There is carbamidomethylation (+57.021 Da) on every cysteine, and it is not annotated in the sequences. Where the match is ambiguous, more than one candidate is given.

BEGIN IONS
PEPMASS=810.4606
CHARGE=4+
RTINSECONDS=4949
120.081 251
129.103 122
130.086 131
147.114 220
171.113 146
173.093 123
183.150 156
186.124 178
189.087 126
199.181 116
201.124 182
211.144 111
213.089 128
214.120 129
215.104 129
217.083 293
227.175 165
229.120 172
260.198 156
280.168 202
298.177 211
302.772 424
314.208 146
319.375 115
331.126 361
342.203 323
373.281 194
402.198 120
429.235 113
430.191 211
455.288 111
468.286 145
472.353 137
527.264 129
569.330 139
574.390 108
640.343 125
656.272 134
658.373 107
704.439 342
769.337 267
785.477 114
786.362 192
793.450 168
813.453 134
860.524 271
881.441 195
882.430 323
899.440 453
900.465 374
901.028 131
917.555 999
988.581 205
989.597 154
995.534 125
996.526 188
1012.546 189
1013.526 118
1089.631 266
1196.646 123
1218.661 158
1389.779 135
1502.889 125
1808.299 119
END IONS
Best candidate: SENVQDLLLLDVTPLSLGIETAGGVMTVLIK
Confidence in the match: high
Modifications: none; Chemical formula: C144H248N34O47S; Calculated monoisotopic mass: 3237.7782 Da; Precursor error: +10.8 ppm; Explained intensity: 71%; Neutral mass: 3237.813 Da
Peak labels: 147.114 -> y1, 260.198 -> y2, 373.281 -> y3, 472.353 -> y4, 704.439 -> y6, 860.524 -> y8, 917.555 -> y9, 988.581 -> y10, 1089.631 -> y11, 1218.661 -> y12, 217.083 -> b2, 331.126 -> b3, 430.191 -> b4, 786.362 -> b7, 899.440 -> b8, 1012.546 -> b9, 129.103 -> y1-18, 130.086 -> y1-17, 769.337 -> b7-17, 881.441 -> b8-18, 882.430 -> b8-17, 189.087 -> a2, 402.198 -> a4, 171.113 -> internal-LG, 173.093 -> internal-TA, 183.150 -> internal-PL-28, 186.124 -> internal-NV-28, 199.181 -> internal-LL-28, 201.124 -> internal-VT, 211.144 -> internal-PL, 214.120 -> internal-NV, 215.104 -> internal-DV, 227.175 -> internal-LL, 229.120 -> internal-DL, 280.168 -> internal-VTP-18, 298.177 -> internal-VTP, 314.208 -> internal-LSL, 342.203 -> internal-DLL, 429.235 -> internal-LDVT, 455.288 -> internal-DLLL, 468.286 -> internal-PLSLG

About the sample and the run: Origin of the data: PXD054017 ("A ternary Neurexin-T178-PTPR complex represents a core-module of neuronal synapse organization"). The study's record names Mus musculus and Rattus norvegicus. The protease used was trypsin. The fragmentation method was HCD.